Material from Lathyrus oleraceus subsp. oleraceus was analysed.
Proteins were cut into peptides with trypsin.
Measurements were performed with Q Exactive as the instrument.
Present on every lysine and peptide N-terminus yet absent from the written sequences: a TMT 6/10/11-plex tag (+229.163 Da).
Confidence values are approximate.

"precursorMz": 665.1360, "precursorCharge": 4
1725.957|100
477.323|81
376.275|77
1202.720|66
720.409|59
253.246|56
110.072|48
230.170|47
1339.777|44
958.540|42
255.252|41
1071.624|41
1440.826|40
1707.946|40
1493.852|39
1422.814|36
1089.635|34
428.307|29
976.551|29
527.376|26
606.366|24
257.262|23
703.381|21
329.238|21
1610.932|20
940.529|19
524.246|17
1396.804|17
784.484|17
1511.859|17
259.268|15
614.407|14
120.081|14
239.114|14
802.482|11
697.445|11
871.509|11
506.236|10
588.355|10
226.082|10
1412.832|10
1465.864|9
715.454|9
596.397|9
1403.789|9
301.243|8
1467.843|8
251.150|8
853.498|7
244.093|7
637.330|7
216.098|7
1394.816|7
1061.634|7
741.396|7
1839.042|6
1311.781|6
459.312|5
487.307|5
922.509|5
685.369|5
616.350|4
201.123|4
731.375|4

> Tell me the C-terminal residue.
Lysine (K).

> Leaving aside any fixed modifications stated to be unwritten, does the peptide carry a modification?
No.

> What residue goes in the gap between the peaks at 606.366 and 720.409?
The gap is 114.043, which matches asparagine (N), residue mass 114.043.

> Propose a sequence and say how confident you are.
VVVSTSSSLLHTAVDLVNETK [almost certain]

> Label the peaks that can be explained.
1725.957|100 [b15]
477.323|81 [y2]
376.275|77 [y1]
1202.720|66 [b10]
720.409|59 [y4]
253.246|56 [?]
110.072|48 [immonium H]
230.170|47 [intact tag]
1339.777|44 [b11]
958.540|42 [b8-18]
255.252|41 [?]
1071.624|41 [b9-18]
1440.826|40 [b12]
1707.946|40 [b15-18]
1493.852|39 [b13-18]
1422.814|36 [b12-18]
1089.635|34 [b9]
428.307|29 [b2]
976.551|29 [b8]
527.376|26 [b3]
606.366|24 [y3]
257.262|23 [?]
703.381|21 [y4-17]
329.238|21 [b1]
1610.932|20 [b14]
940.529|19 [?]
524.246|17 [?]
1396.804|17 [?]
784.484|17 [b6-18]
1511.859|17 [b13]
259.268|15 [?]
614.407|14 [b4]
120.081|14 [?]
239.114|14 [int HT]
802.482|11 [b6]
697.445|11 [b5-18]
871.509|11 [b7-18]
506.236|10 [?]
588.355|10 [y3-18]
226.082|10 [int NE-18]
1412.832|10 [a12]
1465.864|9 [?]
715.454|9 [b5]
596.397|9 [b4-18]
1403.789|9 [?]
301.243|8 [a1]
1467.843|8 [?]
251.150|8 [int LH]
853.498|7 [?]
244.093|7 [int NE]
637.330|7 [?]
216.098|7 [int NE-28]
1394.816|7 [?]
1061.634|7 [a9]
741.396|7 [?]
1839.042|6 [b16]
1311.781|6 [a11]
459.312|5 [y2-18]
487.307|5 [?]
922.509|5 [?]
685.369|5 [?]
616.350|4 [?]
201.123|4 [int SL]
731.375|4 [?]

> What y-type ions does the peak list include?
y1, y2, y3 and y4.

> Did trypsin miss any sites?
Count: 0.